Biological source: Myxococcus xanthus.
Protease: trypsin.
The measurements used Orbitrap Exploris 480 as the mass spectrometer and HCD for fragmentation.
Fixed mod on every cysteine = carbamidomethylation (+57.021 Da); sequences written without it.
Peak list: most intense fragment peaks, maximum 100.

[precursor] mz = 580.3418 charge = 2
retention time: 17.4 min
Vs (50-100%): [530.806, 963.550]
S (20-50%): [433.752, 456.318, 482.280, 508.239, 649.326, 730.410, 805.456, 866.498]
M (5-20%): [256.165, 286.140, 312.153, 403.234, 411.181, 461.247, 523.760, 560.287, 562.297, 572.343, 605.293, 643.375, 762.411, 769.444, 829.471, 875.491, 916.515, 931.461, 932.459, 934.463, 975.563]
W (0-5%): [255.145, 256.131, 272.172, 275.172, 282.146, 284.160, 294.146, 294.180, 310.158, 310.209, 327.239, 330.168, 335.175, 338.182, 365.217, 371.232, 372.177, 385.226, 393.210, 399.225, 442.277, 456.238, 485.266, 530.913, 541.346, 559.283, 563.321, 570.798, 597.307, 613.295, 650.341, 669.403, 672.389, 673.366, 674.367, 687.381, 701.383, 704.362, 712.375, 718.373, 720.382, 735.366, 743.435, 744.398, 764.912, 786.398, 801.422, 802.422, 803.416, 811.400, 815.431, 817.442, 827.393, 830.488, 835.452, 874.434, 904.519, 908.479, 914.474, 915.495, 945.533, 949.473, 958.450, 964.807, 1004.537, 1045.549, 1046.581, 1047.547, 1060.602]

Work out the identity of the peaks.
456.318 = y4+; 672.389 = y6+ +TD; 769.444 = y7+ +P; 385.226 = y7++; 866.498 = y8+ +P; 433.752 = y8++; 963.550 = y9+ +P; 482.280 = y9++; 1060.602 = y10+ +P; 530.806 = y10++; 294.180 = b3+ +VPP; 704.362 = b7+; 945.533 = y9-H2O+; 310.209 = PIV internal; 393.210 = PPPT internal; 508.239 = PPPTD internal; 605.293 = PPPPTD internal

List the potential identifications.
VPPPPTDPIVK
Certainty: 99%
Probably mixed in: IAAVPEIYKR, 2+, precursor 580.34. Ions: 256.165 = b3+; 805.456 = y6+; 904.519 = y7+; 975.563 = y8+